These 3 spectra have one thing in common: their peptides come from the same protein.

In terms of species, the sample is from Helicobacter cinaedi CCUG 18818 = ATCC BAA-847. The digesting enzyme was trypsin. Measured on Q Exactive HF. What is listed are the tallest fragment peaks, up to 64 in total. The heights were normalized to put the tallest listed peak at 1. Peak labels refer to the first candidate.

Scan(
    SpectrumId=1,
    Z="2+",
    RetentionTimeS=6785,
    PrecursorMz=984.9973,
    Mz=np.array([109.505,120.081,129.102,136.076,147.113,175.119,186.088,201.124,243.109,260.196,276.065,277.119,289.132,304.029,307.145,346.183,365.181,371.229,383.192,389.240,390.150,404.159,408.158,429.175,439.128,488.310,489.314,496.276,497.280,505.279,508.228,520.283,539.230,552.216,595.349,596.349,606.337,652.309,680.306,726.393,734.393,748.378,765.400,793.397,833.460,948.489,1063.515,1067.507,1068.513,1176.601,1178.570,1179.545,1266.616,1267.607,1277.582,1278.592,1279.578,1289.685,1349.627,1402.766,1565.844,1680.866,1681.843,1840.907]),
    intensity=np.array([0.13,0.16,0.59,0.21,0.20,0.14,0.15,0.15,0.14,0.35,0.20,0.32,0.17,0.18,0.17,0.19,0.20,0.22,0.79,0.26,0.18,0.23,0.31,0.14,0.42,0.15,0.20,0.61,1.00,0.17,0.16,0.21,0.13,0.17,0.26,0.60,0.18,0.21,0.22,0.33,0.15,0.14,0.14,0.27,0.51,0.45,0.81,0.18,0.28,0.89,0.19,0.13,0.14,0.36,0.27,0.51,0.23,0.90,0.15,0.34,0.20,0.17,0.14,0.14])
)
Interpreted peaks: 120.081 imm F | 136.076 imm Y | 175.119 y1 | 289.132 b2 | 346.183 y3 | 404.159 b3 | 439.128 internal-C[Carbamidomethyl]DY | 552.216 internal-C[Carbamidomethyl]DYL | 606.337 y5 | 652.309 a5 | 680.306 b5 | 734.393 y6 | 765.400 a6 | 793.397 b6 | 833.460 y7 | 948.489 y8 | 1063.515 y9 | 1176.601 y10 | 1289.685 y11 | 1402.766 y12 | 1565.844 y13 | 1680.866 y14 | 1840.907 y15
First choice: KC[Carbamidomethyl]DYLLIDDVQFLGNR
Match probability: 99%
Other contenders: n/a

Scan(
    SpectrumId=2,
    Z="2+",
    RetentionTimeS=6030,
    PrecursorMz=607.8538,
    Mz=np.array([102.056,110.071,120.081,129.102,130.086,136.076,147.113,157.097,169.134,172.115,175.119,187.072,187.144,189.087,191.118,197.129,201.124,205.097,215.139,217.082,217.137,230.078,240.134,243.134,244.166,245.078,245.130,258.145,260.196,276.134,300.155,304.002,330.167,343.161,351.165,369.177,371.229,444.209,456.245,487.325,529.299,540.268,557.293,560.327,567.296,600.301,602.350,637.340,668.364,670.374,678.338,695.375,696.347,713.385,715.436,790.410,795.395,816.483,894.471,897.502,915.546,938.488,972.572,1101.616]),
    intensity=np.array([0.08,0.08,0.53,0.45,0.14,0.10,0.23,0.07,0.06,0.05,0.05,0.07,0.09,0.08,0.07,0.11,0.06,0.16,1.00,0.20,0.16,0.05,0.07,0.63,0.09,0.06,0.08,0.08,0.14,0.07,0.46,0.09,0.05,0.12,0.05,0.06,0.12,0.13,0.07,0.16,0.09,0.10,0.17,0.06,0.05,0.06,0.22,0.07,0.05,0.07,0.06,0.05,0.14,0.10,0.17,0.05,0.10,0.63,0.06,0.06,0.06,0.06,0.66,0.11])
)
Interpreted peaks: 102.056 imm E | 129.102 y1-H2O | 130.086 y1-NH3 | 147.113 y1 | 157.097 internal-GV | 187.072 internal-EG | 201.124 internal-VT | 215.139 a2 | 230.078 internal-DN | 240.134 internal-GVT-H2O | 243.134 b2 | 258.145 internal-GVT | 260.196 y2 | 300.155 b3 | 330.167 internal-TLD | 343.161 internal-LDN | 371.229 internal-GVTL | 444.209 internal-TLDN | 456.245 internal-LDNI | 487.325 y4 | 602.350 y5 | 715.436 y6 | 816.483 y7 | 915.546 y8 | 938.488 b9-NH3 | 972.572 y9 | 1101.616 y10
First choice: LEGVTLDNIIK
Match probability: 99%
Other contenders: n/a

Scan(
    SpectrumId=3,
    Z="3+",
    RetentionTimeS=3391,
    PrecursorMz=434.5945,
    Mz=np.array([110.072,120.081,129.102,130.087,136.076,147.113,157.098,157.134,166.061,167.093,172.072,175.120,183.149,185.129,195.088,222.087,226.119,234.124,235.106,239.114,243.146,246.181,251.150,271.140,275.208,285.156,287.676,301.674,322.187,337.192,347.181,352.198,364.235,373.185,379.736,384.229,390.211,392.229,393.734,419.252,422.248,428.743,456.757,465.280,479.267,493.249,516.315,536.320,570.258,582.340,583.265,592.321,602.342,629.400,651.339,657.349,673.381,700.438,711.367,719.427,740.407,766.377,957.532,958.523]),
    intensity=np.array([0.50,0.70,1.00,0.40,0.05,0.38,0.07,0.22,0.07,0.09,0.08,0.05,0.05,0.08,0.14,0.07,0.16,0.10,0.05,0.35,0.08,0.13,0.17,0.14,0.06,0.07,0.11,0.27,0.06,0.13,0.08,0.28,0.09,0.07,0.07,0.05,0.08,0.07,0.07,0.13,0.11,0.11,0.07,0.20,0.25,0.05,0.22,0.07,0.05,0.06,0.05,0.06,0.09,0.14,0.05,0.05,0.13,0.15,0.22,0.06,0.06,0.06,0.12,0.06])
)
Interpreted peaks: 110.072 imm H | 129.102 y1-H2O | 130.087 y1-NH3 | 147.113 y1 | 157.134 internal-AI-CO | 172.072 internal-GN | 185.129 internal-AI | 239.114 b2 | 246.181 y2 | 251.150 internal-HL | 271.140 internal-GNV | 285.156 internal-IGN | 301.674 b5^2 | 322.187 internal-LHA | 337.192 b6^2 | 352.198 b3 | 364.235 internal-HLL | 393.734 b7^2 | 419.252 y8^2 | 422.248 b8^2 | 465.280 b4 | 479.267 b9^2 | 516.315 y5 | 602.342 b5 | 629.400 y6 | 673.381 b6 | 700.438 y7 | 957.532 b9
First choice: THLLHAIGNVVK
Match probability: 99%
Other contenders: n/a

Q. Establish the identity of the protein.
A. Chromosomal replication initiator protein DnaA (dnaA, A0ABN0B9I6).

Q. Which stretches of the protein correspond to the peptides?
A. THLLHAIGNVVK (152-163), KCDYLLIDDVQFLGNR (199-214), LEGVTLDNIIK (342-352).

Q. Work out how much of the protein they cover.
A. Together they cover 39 out of 443 residues (9%).